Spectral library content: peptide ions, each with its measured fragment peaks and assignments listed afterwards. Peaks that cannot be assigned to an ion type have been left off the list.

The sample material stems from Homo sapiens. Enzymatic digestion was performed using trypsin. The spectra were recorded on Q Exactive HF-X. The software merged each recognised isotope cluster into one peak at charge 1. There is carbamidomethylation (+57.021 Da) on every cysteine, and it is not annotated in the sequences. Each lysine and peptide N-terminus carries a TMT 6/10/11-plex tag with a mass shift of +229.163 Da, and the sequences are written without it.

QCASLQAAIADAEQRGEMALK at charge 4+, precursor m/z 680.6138
101.071 | 20% "immonium Q"
230.170 | 36% "intact tag"
242.150 | 13% "internal LQ"
376.276 | 50% "y1"
489.363 | 15% "y2"
518.262 | 10% "b2"
560.400 | 12% "y3"
589.299 | 20% "b3"
658.321 | 53% "b4-H2O"
676.332 | 76% "b4"
771.405 | 32% "b5-H2O"
789.415 | 45% "b5"
877.505 | 11% "y6"
917.473 | 33% "b6"
988.511 | 47% "b7"
1059.548 | 15% "b8"
1161.666 | 22% "y8"
1361.743 | 75% "y10"
1476.771 | 55% "y11"
1547.807 | 100% "y12"
1660.891 | 54% "y13"
1731.927 | 44% "y14"
1802.966 | 34% "y15"
Est. probability: 0.99